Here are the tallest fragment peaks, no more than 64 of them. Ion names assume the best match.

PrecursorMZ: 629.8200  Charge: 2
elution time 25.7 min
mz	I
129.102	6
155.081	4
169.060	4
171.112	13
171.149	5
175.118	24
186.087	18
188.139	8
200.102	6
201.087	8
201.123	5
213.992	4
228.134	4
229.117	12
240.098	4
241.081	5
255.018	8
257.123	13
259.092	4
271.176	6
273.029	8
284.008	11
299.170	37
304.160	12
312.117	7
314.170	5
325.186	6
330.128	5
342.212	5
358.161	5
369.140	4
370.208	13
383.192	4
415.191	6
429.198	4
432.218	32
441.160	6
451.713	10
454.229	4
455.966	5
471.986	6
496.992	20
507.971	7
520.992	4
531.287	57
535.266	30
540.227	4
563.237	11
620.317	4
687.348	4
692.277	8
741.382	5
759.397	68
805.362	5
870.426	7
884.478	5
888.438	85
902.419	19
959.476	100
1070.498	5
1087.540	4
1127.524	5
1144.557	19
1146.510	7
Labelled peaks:
- 171.112: b2
- 175.118: y1
- 186.087: int(GQ)
- 200.102: int(QA)
- 201.087: int(AE)
- 201.123: int(EV-CO)
- 228.134: int(VQ)
- 229.117: int(EV)
- 241.081: int(EE-H2O)
- 257.123: int(GQA)
- 259.092: int(EE)
- 271.176: a3
- 299.170: b3
- 304.160: y2
- 312.117: int(AEE-H2O)
- 330.128: int(AEE)
- 342.212: a4
- 358.161: int(EEV)
- 370.208: b4
- 415.191: y3-NH3
- 429.198: int(AEEV)
- 432.218: y3
- 531.287: y4
- 535.266: y9-H2O 2+
- 620.317: precursor-H2O 2+
- 741.382: y6-H2O
- 759.397: y6
- 870.426: y7-H2O
- 888.438: y7
- 959.476: y8
- 1070.498: y9-NH3
- 1087.540: y9
- 1127.524: y10-NH3
- 1144.557: y10
Call: LGQAEEVVQER as its M+1 isotope - good
Elemental formula: C52H88N16O20; Theoretical neutral mass: 1256.6361 Da; Protein match: T-complex protein 1 subunit alpha (TCP1, P17987); Location: 345-355; Residues whose order the peaks leave open: E6-V7

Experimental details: The analysed material came from Homo sapiens. Fragmented using HCD.